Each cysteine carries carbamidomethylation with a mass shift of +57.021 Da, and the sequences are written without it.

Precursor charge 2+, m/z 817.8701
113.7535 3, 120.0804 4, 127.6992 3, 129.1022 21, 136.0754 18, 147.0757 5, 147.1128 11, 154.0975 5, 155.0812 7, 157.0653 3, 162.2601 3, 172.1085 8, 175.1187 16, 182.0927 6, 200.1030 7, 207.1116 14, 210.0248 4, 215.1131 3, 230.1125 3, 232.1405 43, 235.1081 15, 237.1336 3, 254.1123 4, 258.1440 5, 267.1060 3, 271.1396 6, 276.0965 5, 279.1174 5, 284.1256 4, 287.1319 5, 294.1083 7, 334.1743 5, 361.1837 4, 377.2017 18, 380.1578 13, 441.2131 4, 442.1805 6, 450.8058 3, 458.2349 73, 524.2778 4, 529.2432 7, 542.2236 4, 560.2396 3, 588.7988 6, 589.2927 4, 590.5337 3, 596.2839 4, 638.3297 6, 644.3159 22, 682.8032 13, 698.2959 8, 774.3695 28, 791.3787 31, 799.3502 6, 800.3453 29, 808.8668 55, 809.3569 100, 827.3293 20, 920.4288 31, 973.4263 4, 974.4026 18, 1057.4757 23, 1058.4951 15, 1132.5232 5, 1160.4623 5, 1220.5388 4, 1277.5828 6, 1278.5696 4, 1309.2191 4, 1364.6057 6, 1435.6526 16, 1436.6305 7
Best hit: QAASGYHEFWPEGR (99%)
Theoretical neutral mass: 1633.7274 Da; Matched intensity: 69%; Bonds covered: 12 of 13; Protein match: Arginine kinase 1 (NEMVEDRAFT_v1g79604, A7RER2); Protein's organism: Nematostella vectensis
Fragment matches: 809.3569 [prec-NH3++], 458.2349 [y4], 808.8668 [prec-H2O++], 232.1405 [y2], 920.4288 [y7], 791.3787 [y6], 774.3695 [y6-NH3], 1057.4757 [y8], 644.3159 [y5], 827.3293 [b8-NH3], 136.0754 [Y immonium], 974.4026 [b9-NH3], 175.1187 [y1], 1435.6526 [y12], 682.8032 [y11++], 172.1085 [a2], 698.2959 [b7-NH3], 529.2432 [y8++], 200.1030 [b2], 1277.5828 [y10], 1364.6057 [y11], 182.0927 [b2-H2O], 271.1396 [b3], 1160.4623 [b10-NH3], 1220.5388 [y9], 973.4263 [b9-H2O], 284.1256 [internal-PEG], 361.1837 [y3], 441.2131 [y4-NH3], 120.0804 [F immonium], 254.1123 [b3-NH3], 230.1125 [internal-AAS], 560.2396 [b6-H2O], 215.1131 [y2-NH3]

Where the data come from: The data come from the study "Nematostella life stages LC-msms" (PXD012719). Sample organism: Nematostella vectensis. The protein sample was treated with trypsin for digestion. Fragmentation: HCD; instrument: Q Exactive.